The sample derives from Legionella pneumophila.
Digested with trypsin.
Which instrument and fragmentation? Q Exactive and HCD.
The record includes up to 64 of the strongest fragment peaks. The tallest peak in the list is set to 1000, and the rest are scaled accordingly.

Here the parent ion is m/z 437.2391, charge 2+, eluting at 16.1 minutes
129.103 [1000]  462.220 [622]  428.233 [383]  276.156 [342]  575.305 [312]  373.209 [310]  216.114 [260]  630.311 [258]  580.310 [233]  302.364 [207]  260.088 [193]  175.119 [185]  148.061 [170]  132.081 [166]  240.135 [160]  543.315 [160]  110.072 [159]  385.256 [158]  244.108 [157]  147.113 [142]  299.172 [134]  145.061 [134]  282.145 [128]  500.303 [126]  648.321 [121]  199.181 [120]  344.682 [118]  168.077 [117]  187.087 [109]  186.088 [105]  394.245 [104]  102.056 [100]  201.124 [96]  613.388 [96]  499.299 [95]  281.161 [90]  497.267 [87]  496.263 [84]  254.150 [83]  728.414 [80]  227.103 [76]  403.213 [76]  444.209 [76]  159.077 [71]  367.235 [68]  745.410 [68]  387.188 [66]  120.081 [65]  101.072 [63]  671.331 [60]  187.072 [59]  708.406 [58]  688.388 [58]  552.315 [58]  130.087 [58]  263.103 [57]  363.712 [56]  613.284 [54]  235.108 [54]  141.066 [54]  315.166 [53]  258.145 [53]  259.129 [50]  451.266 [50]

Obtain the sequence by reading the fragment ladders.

Precursor at m/z 437.2391 and 2+, hence neutral mass 872.464 Da.

y-ion series, C-terminus onward, starting at 19.018 (water plus a proton):
y1 148.061: +129.043 = E
y2 276.156: +128.095 = K
y? 462.220: +186.064 = maybe W, or A + D, or E + G; order not shown
y? 575.305: +113.085 = L/I
y? 688.388: +113.083 = L/I
y? 745.410: +57.022 = G
The whole peptide (MH+) lies 128.06 above the last y ion, matching Q

Reading from the N-terminal end, the b series starts at a proton (1.007):
b2 186.088: +185.081 = maybe A + N, or G + Q; order not shown
b3 299.172: +113.084 = L/I

So far the sequence reads QGLL[186.064 Da]KE, with masses in place of the unread parts. L is written for L/I.

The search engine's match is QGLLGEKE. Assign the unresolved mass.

- GE: calculated 186.064, observed 186.064
Total: 872.460 Da calculated, 872.464 Da from the precursor.

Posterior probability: 99%
Peaks accounted for: a1 at 101.072, Imm-E at 102.056, y1 at 148.061, b2-H2O at 168.077, b2 at 186.088, y2-H2O at 258.145, y2-NH3 at 259.129, y2 at 276.156, b3-H2O at 281.161, b3-NH3 at 282.145, b3 at 299.172, int GEK at 315.166, b7²⁺ at 363.712, y7²⁺ at 373.209, y3-H2O at 387.188, b4-H2O at 394.245, precursor-H2O²⁺ at 428.233, y4-H2O at 444.209, b5-H2O at 451.266, y4 at 462.220, y5 at 575.305, b6-H2O at 580.310, y6 at 688.388, b7-H2O at 708.406, y7 at 745.410